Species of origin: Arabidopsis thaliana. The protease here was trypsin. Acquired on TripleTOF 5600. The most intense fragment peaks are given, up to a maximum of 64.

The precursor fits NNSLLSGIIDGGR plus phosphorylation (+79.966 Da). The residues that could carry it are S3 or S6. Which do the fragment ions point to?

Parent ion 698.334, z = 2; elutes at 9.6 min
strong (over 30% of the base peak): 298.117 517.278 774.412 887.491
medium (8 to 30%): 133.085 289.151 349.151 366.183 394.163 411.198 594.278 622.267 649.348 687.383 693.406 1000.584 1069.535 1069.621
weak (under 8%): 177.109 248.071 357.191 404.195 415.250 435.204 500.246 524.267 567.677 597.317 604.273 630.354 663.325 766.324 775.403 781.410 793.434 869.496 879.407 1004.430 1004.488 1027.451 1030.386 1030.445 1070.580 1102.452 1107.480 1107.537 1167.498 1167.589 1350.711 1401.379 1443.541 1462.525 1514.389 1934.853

The site is S3: NNS[Phospho]LLSGIIDGGR. Ion(s) y8 at 774.412, y9 at 887.491 and y10 at 1000.584: match for S3, no match for S6.

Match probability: 0.99
Ion assignments: b3-H3PO4 = 298.117 | y4 = 404.195 | b4-H3PO4 = 411.198 | y5-NH3 = 500.246 | y5 = 517.278 | b5 = 622.267 | y6 = 630.354 | precursor-H3PO4(2+) = 649.348 | y7 = 687.383 | b7 = 766.324 | y8 = 774.412 | b8-H3PO4 = 781.410 | y9-H2O = 869.496 | b8 = 879.407 | y9 = 887.491 | y10 = 1000.584 | y11-H3PO4 = 1069.621 | b10 = 1107.537 | y11 = 1167.589